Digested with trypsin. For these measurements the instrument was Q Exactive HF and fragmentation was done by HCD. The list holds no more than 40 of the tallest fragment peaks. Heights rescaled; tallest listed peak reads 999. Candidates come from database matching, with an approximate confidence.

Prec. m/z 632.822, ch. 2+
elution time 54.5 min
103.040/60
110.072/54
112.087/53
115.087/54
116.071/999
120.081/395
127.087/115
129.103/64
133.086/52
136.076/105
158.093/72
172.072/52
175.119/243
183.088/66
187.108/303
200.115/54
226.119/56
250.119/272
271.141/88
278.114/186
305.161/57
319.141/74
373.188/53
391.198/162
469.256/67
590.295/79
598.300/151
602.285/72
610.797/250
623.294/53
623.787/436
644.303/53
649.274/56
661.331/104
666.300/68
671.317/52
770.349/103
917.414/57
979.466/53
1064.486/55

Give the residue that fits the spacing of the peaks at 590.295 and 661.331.
Subtraction gives 71.036, which matches the residue mass of alanine (A) (71.037).

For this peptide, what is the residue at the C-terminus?
Proline, P.

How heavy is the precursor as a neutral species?
1263.629 Da, the result of (m/z minus 1.00728) times 2.

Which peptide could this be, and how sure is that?
NYIQAAFGNVAP (0.99)

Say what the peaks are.
y1+	116.071
Imm-F	120.081
Imm-Y	136.076
internal GN	172.072
y2+	187.108
a2+	250.119
internal QAA	271.141
b2+	278.114
internal FGN	319.141
b3-H2O+	373.188
b3+	391.198
b5+	590.295
b6-NH3+	644.303
b6+	661.331
b9+	979.466

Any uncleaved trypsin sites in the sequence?
No, none.

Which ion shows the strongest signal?
The signal at m/z 116.071 corresponds to y1+, namely the last residue (P), charge 1+.

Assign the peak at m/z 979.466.
Assignment for m/z 979.466: b9+, i.e. the first 9 residues (NYIQAAFGN), charge 1+.

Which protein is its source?
CRISPR-associated protein Csd2 (NITINOP_2581, A0A0S4KSV4), residues 53 to 64.